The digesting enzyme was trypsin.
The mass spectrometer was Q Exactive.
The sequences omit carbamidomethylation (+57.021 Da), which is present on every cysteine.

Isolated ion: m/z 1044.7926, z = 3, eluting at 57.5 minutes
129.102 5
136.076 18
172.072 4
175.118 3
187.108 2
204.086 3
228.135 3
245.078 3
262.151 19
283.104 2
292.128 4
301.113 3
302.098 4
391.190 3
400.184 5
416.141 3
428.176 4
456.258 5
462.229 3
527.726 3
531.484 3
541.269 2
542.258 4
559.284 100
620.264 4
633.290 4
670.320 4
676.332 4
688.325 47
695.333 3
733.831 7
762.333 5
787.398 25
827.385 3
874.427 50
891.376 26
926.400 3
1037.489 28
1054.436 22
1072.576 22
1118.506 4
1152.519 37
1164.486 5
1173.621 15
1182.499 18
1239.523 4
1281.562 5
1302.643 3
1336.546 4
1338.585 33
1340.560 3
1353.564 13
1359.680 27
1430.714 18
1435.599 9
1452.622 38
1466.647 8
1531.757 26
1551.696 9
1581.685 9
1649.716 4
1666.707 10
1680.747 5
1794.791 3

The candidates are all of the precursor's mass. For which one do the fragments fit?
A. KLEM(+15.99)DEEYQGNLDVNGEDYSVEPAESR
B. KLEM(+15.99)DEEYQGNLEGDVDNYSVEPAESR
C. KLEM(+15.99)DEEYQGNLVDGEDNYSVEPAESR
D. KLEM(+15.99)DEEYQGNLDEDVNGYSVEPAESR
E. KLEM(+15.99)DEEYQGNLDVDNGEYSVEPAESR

A, i.e. KLEM(+15.99)DEEYQGNLDVNGEDYSVEPAESR. The counts of b and y ions that match are 30 for A, 21 for B, 23 for C, 23 for D and 25 for E.

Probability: 99%
Labelled peaks: 175.118 = y1, 262.151 = y2, 391.190 = y3, 462.229 = y4, 559.284 = y5, 688.325 = y6, 787.398 = y7, 874.427 = y8, 1037.489 = y9, 1152.519 = y10, 1281.562 = y11, 1338.585 = y12, 1452.622 = y13, 1551.696 = y14, 1666.707 = y15, 633.290 = b5, 762.333 = b6, 891.376 = b7, 1054.436 = b8, 527.726 = b8++, 1182.499 = b9, 1239.523 = b10, 620.264 = b10++, 1353.564 = b11, 1466.647 = b12, 733.831 = b12++, 1581.685 = b13, 1680.747 = b14, 1794.791 = b15, 926.400 = b16++, 541.269 = y5-H2O, 542.258 = y5-NH3, 670.320 = y6-H2O, 1435.599 = y13-NH3, 1118.506 = b9-CH4SO, 1164.486 = b9-H2O, 1336.546 = b11-NH3, 172.072 = internal GN, 187.108 = internal SV, 228.135 = internal NL, 245.078 = internal DE, 283.104 = internal NGE-H2O, 292.128 = internal YQ, 301.113 = internal NGE, 302.098 = internal GED, 400.184 = internal GNLD, 416.141 = internal NGED, 136.076 = Y immonium